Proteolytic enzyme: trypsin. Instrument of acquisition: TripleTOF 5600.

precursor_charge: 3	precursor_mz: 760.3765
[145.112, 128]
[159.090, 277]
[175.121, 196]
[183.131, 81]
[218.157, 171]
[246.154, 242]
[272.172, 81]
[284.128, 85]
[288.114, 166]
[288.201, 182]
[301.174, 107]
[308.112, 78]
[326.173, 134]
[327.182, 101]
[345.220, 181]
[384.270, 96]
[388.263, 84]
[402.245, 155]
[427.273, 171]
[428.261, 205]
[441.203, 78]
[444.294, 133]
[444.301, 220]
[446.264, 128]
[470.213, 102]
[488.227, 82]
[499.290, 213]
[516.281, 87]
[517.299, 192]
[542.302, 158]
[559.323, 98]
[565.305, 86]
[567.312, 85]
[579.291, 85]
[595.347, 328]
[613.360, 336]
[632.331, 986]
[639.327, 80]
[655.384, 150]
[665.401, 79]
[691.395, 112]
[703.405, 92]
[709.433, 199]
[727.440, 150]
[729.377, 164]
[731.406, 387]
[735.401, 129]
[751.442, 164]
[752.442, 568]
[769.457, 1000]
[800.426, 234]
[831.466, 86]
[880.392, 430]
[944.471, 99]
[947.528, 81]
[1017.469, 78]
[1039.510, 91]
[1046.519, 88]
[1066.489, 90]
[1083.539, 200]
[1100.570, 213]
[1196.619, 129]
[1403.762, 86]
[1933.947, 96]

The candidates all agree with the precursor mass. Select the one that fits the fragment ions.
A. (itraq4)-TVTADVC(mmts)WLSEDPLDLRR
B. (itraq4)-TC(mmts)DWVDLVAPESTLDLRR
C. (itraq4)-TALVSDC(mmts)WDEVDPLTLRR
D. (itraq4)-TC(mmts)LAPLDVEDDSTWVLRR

Final answer: A, (itraq4)-TVTADVC(mmts)WLSEDPLDLRR.

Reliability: 0.99
Peak annotations: W immonium (159.090), y1 (175.121), a1 (218.157), b1 (246.154), int(TAD) (288.114), b2 (345.220), y3-NH3 (427.273), b3-H2O (428.261), y3 (444.301), b3 (446.264), b4-H2O (499.290), b4 (517.299), y4-NH3 (542.302), y4 (559.323), int(PLDLR) (595.347), b5 (632.331), y5-NH3 (655.384), a6 (703.405), b6 (731.406), y6-H2O (751.442), y6-NH3 (752.442), y6 (769.457), b7 (880.392), y17^2+ (1017.469), b8 (1066.489), y9-NH3 (1083.539), y9 (1100.570), y10-NH3 (1196.619)